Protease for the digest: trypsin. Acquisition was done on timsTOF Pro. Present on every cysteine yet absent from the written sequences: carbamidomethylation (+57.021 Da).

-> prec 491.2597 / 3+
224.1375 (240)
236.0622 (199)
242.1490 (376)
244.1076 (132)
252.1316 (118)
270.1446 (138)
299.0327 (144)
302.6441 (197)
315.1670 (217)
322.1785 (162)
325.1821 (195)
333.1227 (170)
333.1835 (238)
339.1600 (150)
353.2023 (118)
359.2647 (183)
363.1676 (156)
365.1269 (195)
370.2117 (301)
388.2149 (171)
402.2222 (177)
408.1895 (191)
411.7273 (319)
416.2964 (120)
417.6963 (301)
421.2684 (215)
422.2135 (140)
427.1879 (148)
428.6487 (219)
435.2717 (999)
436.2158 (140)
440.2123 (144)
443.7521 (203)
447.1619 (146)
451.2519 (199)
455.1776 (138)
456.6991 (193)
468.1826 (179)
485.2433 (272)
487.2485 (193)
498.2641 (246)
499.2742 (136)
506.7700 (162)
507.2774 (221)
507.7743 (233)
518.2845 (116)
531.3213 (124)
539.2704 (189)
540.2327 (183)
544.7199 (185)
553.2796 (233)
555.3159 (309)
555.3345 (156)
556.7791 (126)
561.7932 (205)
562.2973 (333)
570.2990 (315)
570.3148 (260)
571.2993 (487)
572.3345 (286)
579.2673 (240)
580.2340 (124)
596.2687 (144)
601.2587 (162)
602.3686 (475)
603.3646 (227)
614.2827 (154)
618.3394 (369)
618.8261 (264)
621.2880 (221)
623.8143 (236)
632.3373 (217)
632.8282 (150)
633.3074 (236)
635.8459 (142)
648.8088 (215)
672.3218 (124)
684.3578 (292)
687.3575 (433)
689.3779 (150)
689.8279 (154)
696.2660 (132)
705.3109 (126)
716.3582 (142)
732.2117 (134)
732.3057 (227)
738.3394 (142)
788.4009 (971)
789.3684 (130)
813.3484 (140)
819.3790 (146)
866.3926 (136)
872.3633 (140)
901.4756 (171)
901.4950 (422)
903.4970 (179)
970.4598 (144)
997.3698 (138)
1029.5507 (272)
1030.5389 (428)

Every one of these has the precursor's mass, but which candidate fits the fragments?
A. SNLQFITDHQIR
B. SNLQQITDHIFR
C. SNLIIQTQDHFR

Option B.

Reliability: very high, 99%
Peaks accounted for: 315.1670 (b3) | 370.2117 (int(LQQ)) | 435.2717 (y3) | 451.2519 (y7^2+) | 506.7700 (y8-17^2+) | 553.2796 (b5-18) | 570.2990 (y9-18^2+) | 572.3345 (y4) | 635.8459 (y10^2+) | 684.3578 (b6) | 687.3575 (y5) | 788.4009 (y6) | 901.4950 (y7) | 1029.5507 (y8)